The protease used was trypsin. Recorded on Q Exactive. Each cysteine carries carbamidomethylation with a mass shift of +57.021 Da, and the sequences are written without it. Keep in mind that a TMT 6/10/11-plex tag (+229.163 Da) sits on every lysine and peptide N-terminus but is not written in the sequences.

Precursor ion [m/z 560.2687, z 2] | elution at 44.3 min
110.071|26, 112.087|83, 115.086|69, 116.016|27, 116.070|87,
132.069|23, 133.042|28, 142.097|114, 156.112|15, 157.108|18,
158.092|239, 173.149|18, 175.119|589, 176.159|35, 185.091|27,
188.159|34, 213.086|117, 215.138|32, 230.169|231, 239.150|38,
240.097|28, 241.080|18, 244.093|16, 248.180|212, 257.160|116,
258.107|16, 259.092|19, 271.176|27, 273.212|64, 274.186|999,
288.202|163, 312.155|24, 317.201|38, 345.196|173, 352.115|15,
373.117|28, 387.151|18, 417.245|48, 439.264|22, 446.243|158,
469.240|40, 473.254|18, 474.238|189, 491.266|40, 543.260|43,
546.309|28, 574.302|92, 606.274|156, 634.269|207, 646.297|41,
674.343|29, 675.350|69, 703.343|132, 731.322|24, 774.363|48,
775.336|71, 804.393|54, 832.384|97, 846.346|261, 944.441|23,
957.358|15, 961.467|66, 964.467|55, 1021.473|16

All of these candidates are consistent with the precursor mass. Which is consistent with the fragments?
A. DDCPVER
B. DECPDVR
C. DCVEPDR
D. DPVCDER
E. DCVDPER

B fits best.

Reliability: 0.99
Interpreted peaks: 112.087 immonium R-NH3, 133.042 immonium C(cam), 157.108 y1-H2O, 158.092 y1-NH3, 175.119 y1, 185.091 PD-CO internal, 213.086 PD internal, 230.169 tag ion, 257.160 y2-NH3, 274.186 y2, 312.155 PDV internal, 317.201 a1, 345.196 b1, 373.117 CPD internal, 446.243 a2, 469.240 y4-NH3, 474.238 b2, 606.274 a3, 634.269 b3, 646.297 y5, 731.322 b4, 775.336 y6, 846.346 b5
Likely interfering peptide: SEQEELR [z=2] - 288.202 y2, 417.245 y3, 574.302 b3, 674.343 y5, 703.343 b4, 832.384 b5